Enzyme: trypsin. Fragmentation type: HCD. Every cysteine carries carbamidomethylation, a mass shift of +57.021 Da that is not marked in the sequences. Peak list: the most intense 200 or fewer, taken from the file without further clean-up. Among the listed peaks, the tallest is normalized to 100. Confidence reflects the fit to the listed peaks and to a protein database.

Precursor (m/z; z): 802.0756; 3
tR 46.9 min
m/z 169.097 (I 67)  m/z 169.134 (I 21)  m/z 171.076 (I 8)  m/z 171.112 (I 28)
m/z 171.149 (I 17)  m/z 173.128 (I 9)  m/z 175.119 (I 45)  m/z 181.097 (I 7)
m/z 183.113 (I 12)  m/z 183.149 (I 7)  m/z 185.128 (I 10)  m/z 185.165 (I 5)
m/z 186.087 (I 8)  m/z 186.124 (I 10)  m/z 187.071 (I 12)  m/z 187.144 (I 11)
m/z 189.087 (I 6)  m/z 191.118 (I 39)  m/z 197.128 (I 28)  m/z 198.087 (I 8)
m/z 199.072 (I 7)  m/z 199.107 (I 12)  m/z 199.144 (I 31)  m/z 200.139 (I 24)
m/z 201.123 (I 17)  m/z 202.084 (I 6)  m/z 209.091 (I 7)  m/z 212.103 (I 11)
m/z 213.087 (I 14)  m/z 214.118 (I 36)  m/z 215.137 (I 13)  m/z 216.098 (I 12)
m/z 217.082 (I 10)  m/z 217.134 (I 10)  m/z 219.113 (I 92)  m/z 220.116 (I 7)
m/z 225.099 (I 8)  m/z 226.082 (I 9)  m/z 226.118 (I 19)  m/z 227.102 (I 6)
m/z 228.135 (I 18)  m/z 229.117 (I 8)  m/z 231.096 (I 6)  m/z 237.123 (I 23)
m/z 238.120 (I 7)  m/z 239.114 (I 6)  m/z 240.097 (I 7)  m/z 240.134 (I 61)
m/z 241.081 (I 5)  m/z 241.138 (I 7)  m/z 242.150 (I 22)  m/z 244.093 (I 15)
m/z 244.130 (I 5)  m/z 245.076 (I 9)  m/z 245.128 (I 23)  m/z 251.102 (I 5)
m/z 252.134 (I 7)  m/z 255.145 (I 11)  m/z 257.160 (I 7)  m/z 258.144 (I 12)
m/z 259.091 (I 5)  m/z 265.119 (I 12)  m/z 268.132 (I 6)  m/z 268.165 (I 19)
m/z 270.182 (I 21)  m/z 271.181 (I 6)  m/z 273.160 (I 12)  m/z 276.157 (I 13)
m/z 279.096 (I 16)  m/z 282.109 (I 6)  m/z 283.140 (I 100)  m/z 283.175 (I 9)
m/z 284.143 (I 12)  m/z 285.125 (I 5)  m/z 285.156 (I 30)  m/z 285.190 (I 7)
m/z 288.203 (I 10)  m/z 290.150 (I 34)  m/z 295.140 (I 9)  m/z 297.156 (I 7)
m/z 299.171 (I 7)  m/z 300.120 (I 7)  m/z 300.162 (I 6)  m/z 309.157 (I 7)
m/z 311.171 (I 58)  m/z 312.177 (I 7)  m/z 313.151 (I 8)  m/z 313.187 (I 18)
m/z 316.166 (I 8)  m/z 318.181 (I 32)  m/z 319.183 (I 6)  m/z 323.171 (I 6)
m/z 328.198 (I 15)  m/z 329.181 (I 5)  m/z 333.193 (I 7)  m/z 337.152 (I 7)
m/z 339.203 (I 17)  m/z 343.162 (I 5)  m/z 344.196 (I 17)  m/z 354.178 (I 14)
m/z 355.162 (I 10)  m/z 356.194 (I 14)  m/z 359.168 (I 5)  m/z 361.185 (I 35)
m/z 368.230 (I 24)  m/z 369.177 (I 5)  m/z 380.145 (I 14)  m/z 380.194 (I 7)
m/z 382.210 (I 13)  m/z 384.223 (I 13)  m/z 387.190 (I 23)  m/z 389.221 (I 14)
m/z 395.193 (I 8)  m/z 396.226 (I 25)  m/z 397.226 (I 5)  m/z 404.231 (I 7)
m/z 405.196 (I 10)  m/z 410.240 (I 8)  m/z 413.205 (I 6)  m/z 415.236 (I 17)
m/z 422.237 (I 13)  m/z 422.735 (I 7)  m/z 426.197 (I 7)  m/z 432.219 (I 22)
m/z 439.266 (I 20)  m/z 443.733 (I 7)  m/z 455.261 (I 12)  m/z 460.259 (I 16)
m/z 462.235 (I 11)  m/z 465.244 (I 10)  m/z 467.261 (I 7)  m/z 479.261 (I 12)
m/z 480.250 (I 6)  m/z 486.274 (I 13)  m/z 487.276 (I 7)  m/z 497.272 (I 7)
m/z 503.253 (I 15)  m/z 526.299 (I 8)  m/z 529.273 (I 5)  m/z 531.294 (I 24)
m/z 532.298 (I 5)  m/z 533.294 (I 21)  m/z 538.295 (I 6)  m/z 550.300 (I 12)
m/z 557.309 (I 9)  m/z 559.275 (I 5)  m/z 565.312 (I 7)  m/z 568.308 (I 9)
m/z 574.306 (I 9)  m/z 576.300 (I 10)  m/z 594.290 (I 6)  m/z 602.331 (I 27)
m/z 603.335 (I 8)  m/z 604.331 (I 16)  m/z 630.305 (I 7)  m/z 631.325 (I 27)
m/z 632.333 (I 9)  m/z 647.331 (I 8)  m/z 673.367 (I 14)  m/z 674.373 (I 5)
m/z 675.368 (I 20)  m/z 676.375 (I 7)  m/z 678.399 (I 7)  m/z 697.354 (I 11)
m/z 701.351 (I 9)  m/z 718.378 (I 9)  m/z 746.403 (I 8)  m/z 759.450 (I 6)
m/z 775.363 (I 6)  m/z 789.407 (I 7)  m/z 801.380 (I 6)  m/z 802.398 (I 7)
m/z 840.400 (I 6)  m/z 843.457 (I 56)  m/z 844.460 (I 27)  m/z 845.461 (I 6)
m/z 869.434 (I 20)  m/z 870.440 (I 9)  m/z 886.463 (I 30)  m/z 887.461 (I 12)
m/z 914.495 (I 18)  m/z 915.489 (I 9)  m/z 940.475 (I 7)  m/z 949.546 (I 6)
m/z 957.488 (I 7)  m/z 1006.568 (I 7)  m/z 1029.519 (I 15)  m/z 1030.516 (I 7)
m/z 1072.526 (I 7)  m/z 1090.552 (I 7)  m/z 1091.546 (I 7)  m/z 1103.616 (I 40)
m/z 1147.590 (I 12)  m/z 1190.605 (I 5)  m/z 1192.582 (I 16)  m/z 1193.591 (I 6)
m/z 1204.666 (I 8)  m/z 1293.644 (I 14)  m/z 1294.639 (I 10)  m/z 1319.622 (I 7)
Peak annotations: nothing assigned
Plausible peptides: unidentified
Neutral mass: 2403.205 Da